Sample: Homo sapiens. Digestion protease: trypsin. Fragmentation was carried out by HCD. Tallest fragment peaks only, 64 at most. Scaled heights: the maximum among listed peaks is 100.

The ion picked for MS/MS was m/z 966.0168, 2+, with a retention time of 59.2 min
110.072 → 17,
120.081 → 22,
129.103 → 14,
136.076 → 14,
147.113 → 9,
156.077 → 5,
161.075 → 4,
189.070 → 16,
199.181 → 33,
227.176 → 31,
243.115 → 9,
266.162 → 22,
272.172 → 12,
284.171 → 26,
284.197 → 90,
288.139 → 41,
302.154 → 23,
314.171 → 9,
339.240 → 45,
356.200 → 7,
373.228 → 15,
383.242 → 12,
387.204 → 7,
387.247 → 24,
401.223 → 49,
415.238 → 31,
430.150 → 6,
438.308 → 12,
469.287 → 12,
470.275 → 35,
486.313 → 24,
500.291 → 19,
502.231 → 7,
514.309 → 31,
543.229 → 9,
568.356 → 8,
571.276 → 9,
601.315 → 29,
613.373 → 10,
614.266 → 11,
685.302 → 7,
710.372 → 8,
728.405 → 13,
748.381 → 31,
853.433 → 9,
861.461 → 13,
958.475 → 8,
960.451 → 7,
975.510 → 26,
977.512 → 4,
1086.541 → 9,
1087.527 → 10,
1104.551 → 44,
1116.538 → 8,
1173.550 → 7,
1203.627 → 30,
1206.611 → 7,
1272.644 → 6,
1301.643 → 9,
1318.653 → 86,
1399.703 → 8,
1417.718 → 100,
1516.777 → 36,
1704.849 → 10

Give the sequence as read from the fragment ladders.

Given a precursor m/z of 966.0168 and a charge of 2+, the neutral mass equals 1930.019 Da.

y ions, from the C-terminus, starting at water plus a proton (19.018):
y1 147.113: +128.095 = K
y2 284.171: +137.058 = H
y3 383.242: +99.071 = V
y4 470.275: +87.033 = S
y5 601.315: +131.040 = M
y6 748.381: +147.066 = F
y7 861.461: +113.080 = L/I
y8 975.510: +114.049 = N
y9 1104.551: +129.041 = E
y10 1203.627: +99.076 = V
y11 1318.653: +115.026 = D
y12 1417.718: +99.065 = V
y13 1516.777: +99.059 = V
y15 1704.849: +188.072 = a gap consistent with G + M, or S + T
Intact peptide (MH+) less the final y ion: 226.18 = tentatively L/I + L/I

b series, reading in from the N-terminus, initial value a proton (1.007):
b2 227.176: +226.169 = tentatively L/I + L/I
b3 284.197: +57.021 = G
b4 415.238: +131.041 = M
b5 514.309: +99.071 = V
b6 613.373: +99.064 = V
b7 728.405: +115.032 = D

Reading, N- to C-terminus: [226.169 Da]GMVVDVENLFMSVHK (unresolved stretches are given as masses). L = Leu or Ile.

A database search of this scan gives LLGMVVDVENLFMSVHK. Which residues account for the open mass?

Gap 226.169 -> LL (226.168)
The peptide's calculated mass is 1930.006 Da.

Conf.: 99%
Fragment annotation:
mz,ion
110.072,imm. H
120.081,imm. F
129.103,y1-H2O
147.113,y1
161.075,int(GM-CO)
189.070,int(GM)
199.181,a2
227.176,b2
266.162,y2-H2O
284.171,y2
284.197,b3
288.139,int(GMV)
302.154,int(LGM)
314.171,int(VVD)
383.242,y3
387.204,int(GMVV)
401.223,int(LGMV)
415.238,b4
470.275,y4
486.313,a5
514.309,b5
601.315,y5
613.373,b6
728.405,b7
748.381,y6
861.461,y7
958.475,y8-NH3
975.510,y8
1086.541,y9-H2O
1087.527,y9-NH3
1104.551,y9
1203.627,y10
1318.653,y11
1399.703,y12-H2O
1417.718,y12
1516.777,y13
1704.849,y15